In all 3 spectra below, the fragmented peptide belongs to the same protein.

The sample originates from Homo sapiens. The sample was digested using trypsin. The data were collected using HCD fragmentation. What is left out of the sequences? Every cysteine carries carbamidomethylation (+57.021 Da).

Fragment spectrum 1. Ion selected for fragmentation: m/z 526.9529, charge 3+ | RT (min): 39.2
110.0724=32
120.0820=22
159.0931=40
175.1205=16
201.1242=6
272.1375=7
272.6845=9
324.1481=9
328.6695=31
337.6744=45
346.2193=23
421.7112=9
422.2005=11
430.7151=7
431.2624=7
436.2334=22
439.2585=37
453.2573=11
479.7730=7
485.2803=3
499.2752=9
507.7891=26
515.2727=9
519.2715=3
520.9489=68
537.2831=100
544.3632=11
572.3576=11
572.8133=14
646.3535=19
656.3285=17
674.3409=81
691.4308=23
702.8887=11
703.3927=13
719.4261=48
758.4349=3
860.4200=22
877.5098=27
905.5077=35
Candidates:
1. RKSSLFWHTFNR: near certain
Peak annotations:
110.0724=32 imm(H)
120.0820=22 imm(F)
159.0931=40 imm(W)
175.1205=16 y1
201.1242=6 internal-SL
272.1375=7 y2-NH3
272.6845=9 ?
324.1481=9 internal-WH
328.6695=31 y5-H2O 2+
337.6744=45 y5 2+
346.2193=23 ?
421.7112=9 y6-H2O 2+
422.2005=11 y6-NH3 2+
430.7151=7 y6 2+
431.2624=7 ?
436.2334=22 y3
439.2585=37 ?
453.2573=11 b7 2+
479.7730=7 ?
485.2803=3 ?
499.2752=9 ?
507.7891=26 ?
515.2727=9 ?
519.2715=3 y4-H2O
520.9489=68 precursor-H2O 3+
537.2831=100 y4
544.3632=11 a5
572.3576=11 b5
572.8133=14 ?
646.3535=19 ?
656.3285=17 y5-H2O
674.3409=81 y5
691.4308=23 a6
702.8887=11 ?
703.3927=13 ?
719.4261=48 b6
758.4349=3 ?
860.4200=22 y6
877.5098=27 a7
905.5077=35 b7

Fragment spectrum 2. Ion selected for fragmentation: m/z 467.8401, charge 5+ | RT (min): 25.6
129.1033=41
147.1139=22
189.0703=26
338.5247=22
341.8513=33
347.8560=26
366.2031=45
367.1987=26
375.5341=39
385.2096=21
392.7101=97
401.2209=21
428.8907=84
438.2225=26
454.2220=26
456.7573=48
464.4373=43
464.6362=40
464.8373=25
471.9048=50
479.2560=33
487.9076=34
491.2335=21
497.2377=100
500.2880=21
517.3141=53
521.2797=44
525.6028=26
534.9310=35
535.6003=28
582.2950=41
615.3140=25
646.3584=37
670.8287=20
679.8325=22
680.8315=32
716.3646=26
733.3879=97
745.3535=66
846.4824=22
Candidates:
1. RRVQEDKEMGMEISENQKK: near certain
Peak annotations:
129.1033=41 y1-H2O
147.1139=22 y1
189.0703=26 internal-MG
338.5247=22 ?
341.8513=33 ?
347.8560=26 b8 3+
366.2031=45 ?
367.1987=26 y6 2+
375.5341=39 ?
385.2096=21 ?
392.7101=97 b6 2+
401.2209=21 ?
428.8907=84 ?
438.2225=26 ?
454.2220=26 b11 3+
456.7573=48 b7 2+
464.4373=43 precursor-NH3 5+
464.6362=40 precursor-NH3 5+ isotope
464.8373=25 precursor-NH3 5+ 2nd isotope
471.9048=50 ?
479.2560=33 y8-H2O 2+
487.9076=34 ?
491.2335=21 ?
497.2377=100 b12 3+
500.2880=21 y4-NH3
517.3141=53 y4
521.2797=44 b8 2+
525.6028=26 ?
534.9310=35 b13 3+
535.6003=28 ?
582.2950=41 y10 2+
615.3140=25 b10 2+
646.3584=37 y5
670.8287=20 ?
679.8325=22 ?
680.8315=32 b11 2+
716.3646=26 y6-NH3
733.3879=97 y6
745.3535=66 b12 2+
846.4824=22 y7

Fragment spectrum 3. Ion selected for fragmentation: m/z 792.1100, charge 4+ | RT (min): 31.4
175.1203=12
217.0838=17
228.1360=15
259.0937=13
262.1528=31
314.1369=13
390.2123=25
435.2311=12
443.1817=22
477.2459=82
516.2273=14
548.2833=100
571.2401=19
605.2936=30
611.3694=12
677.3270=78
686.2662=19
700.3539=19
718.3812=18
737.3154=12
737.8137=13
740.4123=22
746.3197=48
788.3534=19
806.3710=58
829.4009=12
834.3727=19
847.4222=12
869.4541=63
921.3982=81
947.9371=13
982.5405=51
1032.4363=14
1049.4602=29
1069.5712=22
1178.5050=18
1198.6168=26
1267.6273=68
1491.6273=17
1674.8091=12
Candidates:
1. LRVNQEELSENSSSTPSEEQDEEASQSR: near certain
Peak annotations:
175.1203=12 y1
217.0838=17 internal-SE
228.1360=15 ?
259.0937=13 internal-EE
262.1528=31 y2
314.1369=13 internal-PSE
390.2123=25 y3
435.2311=12 b7 2+
443.1817=22 internal-PSEE
477.2459=82 y4
516.2273=14 y9-H2O 2+
548.2833=100 y5
571.2401=19 internal-PSEEQ
605.2936=30 ?
611.3694=12 b5
677.3270=78 y6
686.2662=19 internal-PSEEQD
700.3539=19 b12 2+
718.3812=18 ?
737.3154=12 y13-H2O 2+
737.8137=13 y13-NH3 2+
740.4123=22 b6
746.3197=48 y13 2+
788.3534=19 y7-H2O
806.3710=58 y7
829.4009=12 b15-NH3 2+
834.3727=19 ?
847.4222=12 ?
869.4541=63 b7
921.3982=81 y8
947.9371=13 ?
982.5405=51 b8
1032.4363=14 y9-NH3
1049.4602=29 y9
1069.5712=22 b9
1178.5050=18 y10
1198.6168=26 b10
1267.6273=68 ?
1491.6273=17 y13
1674.8091=12 b15

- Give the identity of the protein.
  Spermatogenesis-associated protein 13 (SPATA13, Q96N96).

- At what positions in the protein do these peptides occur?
  LRVNQEELSENSSSTPSEEQDEEASQSR (203-230), RRVQEDKEMGMEISENQKK (561-579), RKSSLFWHTFNR (635-646).

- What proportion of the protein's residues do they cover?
  Residue count: 59 covered of 652 total (9%).